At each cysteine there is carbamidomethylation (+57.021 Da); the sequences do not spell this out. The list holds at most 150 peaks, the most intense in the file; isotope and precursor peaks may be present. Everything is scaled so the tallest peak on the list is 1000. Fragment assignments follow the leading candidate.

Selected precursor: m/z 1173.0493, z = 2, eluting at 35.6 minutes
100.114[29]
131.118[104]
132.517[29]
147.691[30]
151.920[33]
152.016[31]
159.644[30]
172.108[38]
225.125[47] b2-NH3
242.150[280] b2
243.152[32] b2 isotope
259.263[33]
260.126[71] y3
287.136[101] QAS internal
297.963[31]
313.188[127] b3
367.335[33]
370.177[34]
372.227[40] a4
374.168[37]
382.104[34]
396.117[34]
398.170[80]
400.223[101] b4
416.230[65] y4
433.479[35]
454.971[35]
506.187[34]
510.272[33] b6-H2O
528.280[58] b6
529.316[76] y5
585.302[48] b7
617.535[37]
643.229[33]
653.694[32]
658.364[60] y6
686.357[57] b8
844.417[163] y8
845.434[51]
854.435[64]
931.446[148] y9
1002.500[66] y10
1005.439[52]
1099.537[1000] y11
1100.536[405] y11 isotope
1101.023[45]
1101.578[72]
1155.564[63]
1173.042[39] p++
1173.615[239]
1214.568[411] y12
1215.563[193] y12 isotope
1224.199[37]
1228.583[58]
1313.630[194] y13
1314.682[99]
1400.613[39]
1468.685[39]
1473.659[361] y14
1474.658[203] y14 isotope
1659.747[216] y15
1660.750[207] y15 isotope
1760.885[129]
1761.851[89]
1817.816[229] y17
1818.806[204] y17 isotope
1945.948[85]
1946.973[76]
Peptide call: LQASGAGTWCVDPASGEELRPGS (confidence 99%)
Mass error: +3.7 ppm
Share of listed intensity explained: 72%
Taxon: Homo sapiens
Stretches of unproven order: L1-Q2, G5-A6, G16-E17, P21-S23

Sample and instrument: Source organism: Homo sapiens. Ion dissociation was performed by HCD.